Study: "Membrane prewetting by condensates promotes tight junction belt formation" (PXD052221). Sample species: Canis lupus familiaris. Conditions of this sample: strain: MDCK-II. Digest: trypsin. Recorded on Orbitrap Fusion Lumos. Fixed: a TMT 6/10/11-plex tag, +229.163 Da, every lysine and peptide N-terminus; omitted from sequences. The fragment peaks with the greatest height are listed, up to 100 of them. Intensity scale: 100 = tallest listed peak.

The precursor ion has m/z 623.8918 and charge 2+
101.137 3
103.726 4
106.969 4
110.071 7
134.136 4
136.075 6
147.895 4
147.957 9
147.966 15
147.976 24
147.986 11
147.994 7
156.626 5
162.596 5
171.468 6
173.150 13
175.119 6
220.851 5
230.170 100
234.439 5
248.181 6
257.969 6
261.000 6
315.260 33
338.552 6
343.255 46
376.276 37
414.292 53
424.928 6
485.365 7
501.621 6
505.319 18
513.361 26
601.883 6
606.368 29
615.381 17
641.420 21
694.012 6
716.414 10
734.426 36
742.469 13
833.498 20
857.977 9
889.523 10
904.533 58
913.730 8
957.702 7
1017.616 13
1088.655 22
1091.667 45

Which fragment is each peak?
y1 +K	376.276
y2 +E	505.319
y3 +T	606.368
y4 +Q	734.426
y5 +V	833.498
y6 +A	904.533
b1 +I	343.255
b2 +A	414.292
b3 +V	513.361
b4 +Q	641.420
b5 +T	742.469
y4-H2O	716.414
a1	315.260
a3	485.365
parent-NH3(2+)	615.381
intact tag	230.170

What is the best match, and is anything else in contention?
1. IAVQTEK, probability 0.99

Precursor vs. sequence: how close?
Calculation gives m/z 623.8922, hence an error of -0.6 ppm.

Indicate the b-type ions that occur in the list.
b1, b2, b3, b4 and b5.

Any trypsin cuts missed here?
No, none.

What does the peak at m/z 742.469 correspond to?
m/z 742.469 represents b5, namely the first 5 residues (IAVQT), charge 1+.